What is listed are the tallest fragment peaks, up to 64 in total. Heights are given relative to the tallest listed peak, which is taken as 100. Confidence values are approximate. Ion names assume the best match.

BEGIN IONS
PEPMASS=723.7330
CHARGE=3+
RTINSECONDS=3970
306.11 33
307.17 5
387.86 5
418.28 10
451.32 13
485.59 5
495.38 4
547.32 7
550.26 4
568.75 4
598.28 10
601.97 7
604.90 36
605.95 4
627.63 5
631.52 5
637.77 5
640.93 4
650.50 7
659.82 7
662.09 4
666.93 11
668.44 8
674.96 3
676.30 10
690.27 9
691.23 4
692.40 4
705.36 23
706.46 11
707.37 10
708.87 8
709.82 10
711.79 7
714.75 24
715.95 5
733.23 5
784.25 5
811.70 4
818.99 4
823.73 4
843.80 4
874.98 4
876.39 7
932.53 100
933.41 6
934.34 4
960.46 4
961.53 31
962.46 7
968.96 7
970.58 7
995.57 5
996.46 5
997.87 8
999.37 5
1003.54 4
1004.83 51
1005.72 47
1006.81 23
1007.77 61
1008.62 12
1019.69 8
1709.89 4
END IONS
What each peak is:
- 306.11: y2 +MR
- 604.90: y7^2
- 876.39: y12^2
- 418.28: b1 +(tmtpro)-I
- 547.32: b2 +E
- 676.30: b3 +E
- 733.23: b4 +G
- 961.53: b6 +LD
- 601.97: b8^2 +QI
- 874.98: b10^2 +NK(tmtpro)
- 932.53: b11^2 +D
- 709.82: y9-H2O^2
- 705.36: a4
- 962.46: b6 iso1
Top hit: (tmtpro)-IEEGLDQINK(tmtpro)DMR (prob. 99%)
Modifications: a TMTpro tag on the N-terminus and a TMTpro tag on K10 | Molecular formula: C80[13C]14H159N21[15N]4O30S | Calculated mass: 2168.1756 Da | Precursor mass error: +0.7 ppm | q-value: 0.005 | Protein match: Synaptosomal-associated protein 23 (SNAP23, O00161) | Protein positions: 55-67 | Precursor neutral mass: 2168.177 Da

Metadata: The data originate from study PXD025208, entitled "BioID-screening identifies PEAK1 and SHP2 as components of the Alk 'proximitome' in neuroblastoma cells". The sample was taken from Homo sapiens. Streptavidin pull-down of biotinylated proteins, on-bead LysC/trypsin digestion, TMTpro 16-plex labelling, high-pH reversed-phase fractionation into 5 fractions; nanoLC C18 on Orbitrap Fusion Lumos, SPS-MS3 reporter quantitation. Conditions of this sample: strain: neuroblastoma cell line expressing inducible ALK-BirA*; material: cells; extract: streptavidin pull-down of biotinylated proteins. Cleaved with trypsin. Note that the data were acquired on Orbitrap Fusion Lumos with CID fragmentation. Fragments were measured at unit resolution, so match them within 0.5 m/z.